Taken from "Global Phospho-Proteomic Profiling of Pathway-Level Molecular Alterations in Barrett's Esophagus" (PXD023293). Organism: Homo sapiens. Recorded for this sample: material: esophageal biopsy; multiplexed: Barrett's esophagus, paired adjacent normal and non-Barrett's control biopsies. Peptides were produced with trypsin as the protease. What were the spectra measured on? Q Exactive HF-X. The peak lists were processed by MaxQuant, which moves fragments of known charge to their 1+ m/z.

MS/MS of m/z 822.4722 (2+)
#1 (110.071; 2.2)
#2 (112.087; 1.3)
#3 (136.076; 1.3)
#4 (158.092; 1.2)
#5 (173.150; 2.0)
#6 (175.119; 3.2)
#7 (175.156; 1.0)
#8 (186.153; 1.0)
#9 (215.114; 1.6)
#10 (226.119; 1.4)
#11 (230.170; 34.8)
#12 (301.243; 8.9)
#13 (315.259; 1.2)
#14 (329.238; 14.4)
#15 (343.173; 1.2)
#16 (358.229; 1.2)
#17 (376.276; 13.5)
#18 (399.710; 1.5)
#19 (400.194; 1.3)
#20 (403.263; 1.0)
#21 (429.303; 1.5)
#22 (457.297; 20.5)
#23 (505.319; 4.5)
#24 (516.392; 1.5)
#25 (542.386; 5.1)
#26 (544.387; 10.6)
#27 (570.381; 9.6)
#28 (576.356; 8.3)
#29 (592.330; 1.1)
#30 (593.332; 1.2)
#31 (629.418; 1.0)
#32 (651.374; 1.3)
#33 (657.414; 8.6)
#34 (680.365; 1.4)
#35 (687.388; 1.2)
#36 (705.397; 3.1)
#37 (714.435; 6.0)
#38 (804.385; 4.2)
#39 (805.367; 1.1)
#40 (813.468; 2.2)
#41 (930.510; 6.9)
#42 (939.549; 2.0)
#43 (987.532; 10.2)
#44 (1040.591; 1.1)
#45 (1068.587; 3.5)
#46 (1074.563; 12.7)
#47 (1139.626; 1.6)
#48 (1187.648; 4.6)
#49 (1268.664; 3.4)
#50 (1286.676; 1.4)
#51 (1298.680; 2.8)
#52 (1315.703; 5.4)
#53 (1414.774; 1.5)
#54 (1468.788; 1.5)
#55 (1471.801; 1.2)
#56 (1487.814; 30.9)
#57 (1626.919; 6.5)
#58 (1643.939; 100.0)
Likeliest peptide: [TMT6plex]-VQLSGPQEAEK[TMT6plex] 99%
Chemical formula: C66[13C]8H124N16[15N]2O23 | Calculated mass: 1642.9296 Da | Error: +0.2 ppm | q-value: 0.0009 | Protein match: COP9 signalosome complex subunit 3 (COPS3, Q9UNS2) | Residues: 326-336 | Observed mass: 1642.930 Da
Peaks accounted for: 1643.939 -> p; 230.170 -> whole tag; 457.297 -> b2; 329.238 -> b1; 376.276 -> y1; 1074.563 -> y8; 987.532 -> y7; 570.381 -> b3; 301.243 -> a1; 657.414 -> b4; 576.356 -> y3; 930.510 -> y6; 714.435 -> b5; 1315.703 -> y10; 542.386 -> a3; 1187.648 -> y9; 505.319 -> y2; 1068.587 -> b8; 1268.664 -> b10; 705.397 -> y4; 1298.680 -> y10-NH3; 813.468 -> p-H2O^2+; 939.549 -> b7; 1139.626 -> b9; 429.303 -> a2; 226.119 -> int PQ; 687.388 -> y4-H2O; 1040.591 -> a8; 629.418 -> a4